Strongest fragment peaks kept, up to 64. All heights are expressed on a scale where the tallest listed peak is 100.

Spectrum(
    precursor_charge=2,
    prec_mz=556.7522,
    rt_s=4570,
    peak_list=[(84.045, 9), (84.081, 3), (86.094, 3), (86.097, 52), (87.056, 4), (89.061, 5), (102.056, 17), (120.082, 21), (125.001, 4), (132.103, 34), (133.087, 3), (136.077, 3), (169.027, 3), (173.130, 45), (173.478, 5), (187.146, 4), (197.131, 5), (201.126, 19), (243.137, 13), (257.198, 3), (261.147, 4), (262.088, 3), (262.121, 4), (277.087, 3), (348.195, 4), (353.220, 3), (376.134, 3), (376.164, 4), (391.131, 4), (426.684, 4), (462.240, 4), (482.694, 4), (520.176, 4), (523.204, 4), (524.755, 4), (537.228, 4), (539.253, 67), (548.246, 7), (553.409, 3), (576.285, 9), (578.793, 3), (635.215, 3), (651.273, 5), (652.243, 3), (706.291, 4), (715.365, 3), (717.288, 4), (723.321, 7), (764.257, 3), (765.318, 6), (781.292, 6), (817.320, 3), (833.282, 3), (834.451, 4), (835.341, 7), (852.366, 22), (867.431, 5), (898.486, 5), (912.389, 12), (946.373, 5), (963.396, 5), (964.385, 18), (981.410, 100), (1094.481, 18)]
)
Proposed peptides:
  SLFNNM[+15.9949]EEL (firm)
Monoisotopic mass: 1111.4856 Da | Share of listed intensity explained: 71% | Backbone bonds with an ion: 7 of 8 | Protein match: Kinesin-like protein KIF11 (KIF11, P52732) | Protein positions: 540-548 | Taxon: Homo sapiens | Observed mass: 1111.490 Da
Peak identities: y_1 (132.103), y_2 (261.147), y_4 (537.228), y_5 (651.273), y_6 (765.318), y_7 (912.389), b_2 (201.126), b_3 (348.195), b_4 (462.240), b_5 (576.285), b_6 (723.321), b_7 (852.366), b_8 (981.410), y_2-H2O (243.137), b_6-NH3 (706.291), b_7-NH3 (835.341), b_8-H2O (963.396), b_8-NH3 (964.385), a_2 (173.130), precursor-CH4SO++ (524.755), precursor-NH3++ (548.246), int(NM[+15.9949]) (262.088), int(FN) (262.121), int(M[+15.9949]E) (277.087), int(NNM[+15.9949]) (376.134), int(FNN) (376.164), int(NM[+15.9949]E) (391.131), int(NM[+15.9949]EE) (520.176), int(FNNM[+15.9949]) (523.204), E-H2O immonium (84.045), L/I immonium (86.097), N immonium (87.056), E immonium (102.056), F immonium (120.082)

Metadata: Sample origin: Homo sapiens. Sample conditions: run type: fraction series; strain: SK-N-MC expressing HLA-A*02:01; material: cells; health: Ewing sarcoma; treatment: untreated; extract: HLA class I peptides (bb7.2 immunoprecipitation); fraction: 10. Digestion enzyme: none used. MS/MS acquired on Orbitrap Fusion.